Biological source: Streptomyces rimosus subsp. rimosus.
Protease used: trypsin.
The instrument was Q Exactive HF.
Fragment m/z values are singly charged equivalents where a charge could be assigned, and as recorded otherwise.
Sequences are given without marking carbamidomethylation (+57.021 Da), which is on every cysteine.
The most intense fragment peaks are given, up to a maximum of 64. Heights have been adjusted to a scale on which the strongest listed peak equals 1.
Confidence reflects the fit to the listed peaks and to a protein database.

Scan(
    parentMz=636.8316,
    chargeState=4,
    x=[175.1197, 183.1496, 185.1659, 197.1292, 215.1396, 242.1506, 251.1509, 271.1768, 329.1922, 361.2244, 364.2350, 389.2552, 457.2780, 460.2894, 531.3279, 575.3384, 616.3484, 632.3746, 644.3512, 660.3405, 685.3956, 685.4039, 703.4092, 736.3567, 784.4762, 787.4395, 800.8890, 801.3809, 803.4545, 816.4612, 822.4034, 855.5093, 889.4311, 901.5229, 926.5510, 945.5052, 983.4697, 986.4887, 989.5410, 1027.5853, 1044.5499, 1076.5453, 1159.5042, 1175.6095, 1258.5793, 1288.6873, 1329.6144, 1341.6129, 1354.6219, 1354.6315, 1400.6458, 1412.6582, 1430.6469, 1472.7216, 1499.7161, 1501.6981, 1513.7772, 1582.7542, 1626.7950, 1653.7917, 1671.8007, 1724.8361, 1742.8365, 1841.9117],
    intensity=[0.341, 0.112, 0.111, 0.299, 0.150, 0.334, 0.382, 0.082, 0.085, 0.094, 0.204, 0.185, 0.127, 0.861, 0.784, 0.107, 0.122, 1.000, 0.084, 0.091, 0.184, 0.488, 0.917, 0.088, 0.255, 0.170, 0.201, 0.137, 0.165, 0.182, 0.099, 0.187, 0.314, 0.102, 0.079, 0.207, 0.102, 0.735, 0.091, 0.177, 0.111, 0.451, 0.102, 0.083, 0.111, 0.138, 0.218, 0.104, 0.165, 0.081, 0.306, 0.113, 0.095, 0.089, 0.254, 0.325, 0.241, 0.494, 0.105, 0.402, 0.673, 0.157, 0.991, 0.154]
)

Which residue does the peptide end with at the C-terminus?
Arginine, symbol R.

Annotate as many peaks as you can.
- y1, 175.1197
- y3, 389.2552
- y4, 460.2894
- y5, 531.3279
- y6, 632.3746
- y7, 703.4092
- b3, 242.1506
- b13, 1329.6144
- b14, 1400.6458
- b15, 1499.7161
- b16++, 800.8890
- b17, 1671.8007
- b18, 1742.8365
- b19, 1841.9117
- y2-NH3, 271.1768
- y7-H2O, 685.3956
- y8-H2O, 784.4762
- y9-H2O, 855.5093
- y10-H2O, 926.5510
- y11-H2O, 1027.5853
- b16-H2O, 1582.7542
- b17-H2O, 1653.7917
- b18-H2O, 1724.8361
- internal-TL-H2O, 197.1292
- internal-TL, 215.1396

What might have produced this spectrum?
{"AGIFGSTEDKGHEAVTAAVATAATLR": "very high"}